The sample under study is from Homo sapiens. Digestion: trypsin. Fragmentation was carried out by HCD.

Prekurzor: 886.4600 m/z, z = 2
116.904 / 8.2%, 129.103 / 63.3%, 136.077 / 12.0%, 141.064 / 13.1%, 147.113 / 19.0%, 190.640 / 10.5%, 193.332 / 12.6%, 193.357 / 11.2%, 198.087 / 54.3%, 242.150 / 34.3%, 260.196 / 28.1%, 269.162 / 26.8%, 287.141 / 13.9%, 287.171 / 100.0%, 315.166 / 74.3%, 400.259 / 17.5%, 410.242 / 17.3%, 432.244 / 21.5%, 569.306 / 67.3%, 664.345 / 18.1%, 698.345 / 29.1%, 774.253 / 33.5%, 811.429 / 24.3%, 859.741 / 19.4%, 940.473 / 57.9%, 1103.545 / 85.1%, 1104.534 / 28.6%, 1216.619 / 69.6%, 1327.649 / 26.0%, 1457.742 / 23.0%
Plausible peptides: {"GTGVIQLYEIQ[Deamidated]HGDLK": "90%"}
Backbone bonds with an ion: 10 of 15
Taxon: Homo sapiens
Observed mass: 1770.905 Da
Residues whose order the peaks leave open: G1-V4, I5-Q6, G13-D14
Marked peaks:
- 129.10: y1-H2O
- 136.08: Y immonium
- 141.06: b2-H2O
- 147.11: y1
- 198.09: b3-H2O
- 242.15: IQ internal
- 260.20: y2
- 287.17: a4
- 315.17: b4
- 410.24: b5-H2O
- 432.24: y4
- 569.31: y5
- 698.35: y6
- 811.43: y7
- 940.47: y8
- 1103.55: y9
- 1216.62: y10
- 1327.65: y11-NH3